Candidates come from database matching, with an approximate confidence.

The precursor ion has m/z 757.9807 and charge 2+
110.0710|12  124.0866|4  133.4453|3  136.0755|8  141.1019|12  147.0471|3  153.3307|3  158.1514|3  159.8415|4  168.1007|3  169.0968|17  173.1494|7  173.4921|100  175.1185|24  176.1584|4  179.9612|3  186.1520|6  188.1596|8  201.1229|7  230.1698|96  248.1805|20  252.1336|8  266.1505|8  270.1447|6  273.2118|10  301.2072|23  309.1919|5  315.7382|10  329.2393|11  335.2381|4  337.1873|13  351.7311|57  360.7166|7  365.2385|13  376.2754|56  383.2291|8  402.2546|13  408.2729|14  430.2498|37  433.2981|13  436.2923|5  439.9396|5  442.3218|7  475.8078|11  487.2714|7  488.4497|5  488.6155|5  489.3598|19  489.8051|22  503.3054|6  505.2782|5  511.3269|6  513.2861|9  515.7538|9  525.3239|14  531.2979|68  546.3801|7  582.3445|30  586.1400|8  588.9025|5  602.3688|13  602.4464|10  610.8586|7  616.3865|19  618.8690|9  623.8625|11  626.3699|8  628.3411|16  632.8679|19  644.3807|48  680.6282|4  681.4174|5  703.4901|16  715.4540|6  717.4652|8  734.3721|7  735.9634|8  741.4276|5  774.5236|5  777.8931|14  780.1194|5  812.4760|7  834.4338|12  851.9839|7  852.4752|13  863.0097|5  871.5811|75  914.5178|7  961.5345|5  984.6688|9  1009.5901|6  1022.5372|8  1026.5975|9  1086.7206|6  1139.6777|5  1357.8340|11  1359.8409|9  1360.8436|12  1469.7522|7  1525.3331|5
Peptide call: (tmt)-AETLPATLLK(tmt), 99%
Modified residues: a TMT 6/10/11-plex tag on the N-terminus and a TMT 6/10/11-plex tag on K10
Calculated mass: 1513.9485 Da
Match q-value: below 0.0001
Ion assignments: {"230.1698": "cleaved tag", "252.1336": "internal-PAT-H2O", "270.1447": "internal-PAT", "273.2118": "a1", "301.2072": "b1", "376.2754": "y1", "383.2291": "internal-TLPA", "402.2546": "a2", "430.2498": "b2", "436.2923": "y6++", "489.3598": "y2", "503.3054": "a3", "513.2861": "b3-H2O", "531.2979": "b3", "602.4464": "y3", "616.3865": "a4", "626.3699": "b4-H2O", "644.3807": "b4", "703.4901": "y4", "741.4276": "b5", "774.5236": "y5", "812.4760": "b6", "871.5811": "y6", "984.6688": "y7", "1026.5975": "b8", "1139.6777": "b9"}

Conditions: The sample under study is from Sus scrofa domesticus. Sample details: strain: Large White; material: myocardial tissue. Proteolysis was carried out with trypsin. The spectra come from Orbitrap Fusion, and fragmentation was by HCD.